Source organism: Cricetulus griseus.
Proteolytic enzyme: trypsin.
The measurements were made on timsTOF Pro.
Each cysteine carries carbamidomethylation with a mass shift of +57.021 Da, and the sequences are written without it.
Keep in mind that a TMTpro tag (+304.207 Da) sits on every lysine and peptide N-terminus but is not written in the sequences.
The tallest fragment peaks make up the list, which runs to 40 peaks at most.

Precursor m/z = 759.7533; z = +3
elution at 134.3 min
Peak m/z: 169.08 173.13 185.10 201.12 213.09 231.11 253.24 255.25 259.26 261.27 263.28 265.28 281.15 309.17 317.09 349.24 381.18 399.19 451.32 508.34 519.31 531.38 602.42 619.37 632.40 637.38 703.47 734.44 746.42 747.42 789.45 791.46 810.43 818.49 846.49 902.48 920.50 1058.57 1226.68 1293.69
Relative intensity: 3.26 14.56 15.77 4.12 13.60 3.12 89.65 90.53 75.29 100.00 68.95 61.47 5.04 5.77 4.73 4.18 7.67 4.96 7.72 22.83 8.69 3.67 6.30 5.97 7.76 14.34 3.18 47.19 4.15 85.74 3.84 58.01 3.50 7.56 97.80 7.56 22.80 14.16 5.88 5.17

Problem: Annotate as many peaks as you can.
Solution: y1 (451.32) | y2 (508.34) | y3 (637.38) | y4 (734.44) | y5 (791.46) | y6 (920.50) | b2 (519.31) | b3 (632.40) | b4 (747.42) | b5 (846.49) | b7 (1058.57) | y3-H2O (619.37) | y6-H2O (902.48) | a5 (818.49) | internal PDVS (399.19)

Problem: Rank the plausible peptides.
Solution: VDIDVPDVSIEGPEGK
Posterior probability: 99%

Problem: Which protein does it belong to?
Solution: Neuroblast differentiation-associated protein AHNAK isoform X20 (Ahnak, A0A9J7GVT0), residues 2547 to 2562.

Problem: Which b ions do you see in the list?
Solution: b2, b3, b4, b5 and b7.

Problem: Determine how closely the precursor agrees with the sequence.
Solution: Calculation gives m/z 759.7538, hence an error of -0.7 ppm.

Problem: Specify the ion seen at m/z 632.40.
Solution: The signal at m/z 632.40 is annotated b3: the first 3 residues (VDI), charge 1+.